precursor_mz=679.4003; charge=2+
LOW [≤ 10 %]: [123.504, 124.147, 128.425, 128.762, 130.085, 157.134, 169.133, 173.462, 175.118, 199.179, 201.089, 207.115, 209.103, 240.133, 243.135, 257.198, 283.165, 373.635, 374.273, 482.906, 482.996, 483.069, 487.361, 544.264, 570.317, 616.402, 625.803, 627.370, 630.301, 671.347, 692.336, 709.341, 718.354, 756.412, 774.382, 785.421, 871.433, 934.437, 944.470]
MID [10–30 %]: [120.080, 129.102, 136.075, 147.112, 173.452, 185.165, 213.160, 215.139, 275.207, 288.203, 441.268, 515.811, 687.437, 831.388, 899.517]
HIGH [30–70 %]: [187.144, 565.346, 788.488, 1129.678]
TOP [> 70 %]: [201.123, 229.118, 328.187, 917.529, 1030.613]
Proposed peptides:
1. DIVIETAELVKK (99%)
Elemental formula: C61H108N14O20
Calculated monoisotopic mass: 1356.7864 Da
Backbone bonds with an ion: 10 of 11
Protein match: Pyruvate, phosphate dikinase (ppdK, A0A3E2VQK9)
Marked peaks:
* 229.118 = b2+
* 917.529 = y8+
* 201.123 = a2+
* 1030.613 = y9+
* 328.187 = b3+
* 565.346 = y10++
* 788.488 = y7+
* 1129.678 = y10+
* 129.102 = y1-H2O+
* 515.811 = y9++
* 185.165 = internal IV-CO
* 687.437 = y6+
* 275.207 = y2+
* 215.139 = internal IE-CO
* 213.160 = internal IV
* 899.517 = y8-H2O+
* 147.112 = y1+
* 441.268 = b4+
* 243.135 = internal IE
* 616.402 = y5+
* 871.433 = b8+
* 374.273 = y3+
* 487.361 = y4+
* 570.317 = b5+
* 257.198 = y2-H2O+
* 130.085 = y1-NH3+

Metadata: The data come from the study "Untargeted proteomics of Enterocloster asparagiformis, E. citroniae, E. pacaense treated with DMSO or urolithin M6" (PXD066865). Study of urolithin metabolism by gut Enterocloster species. Cultures of E. asparagiformis, E. citroniae and E. pacaense were treated with urolithin M6 or DMSO vehicle, and untargeted proteomics was used to find proteins induced by the urolithin, leading to a 10-hydroxy urolithin dehydroxylase operon (uxd). Sample details: material: cell lysate; treatment: vehicle (DMSO); time: 4 h. Proteolytic enzyme: trypsin. Mass spectrometer used: Orbitrap Fusion.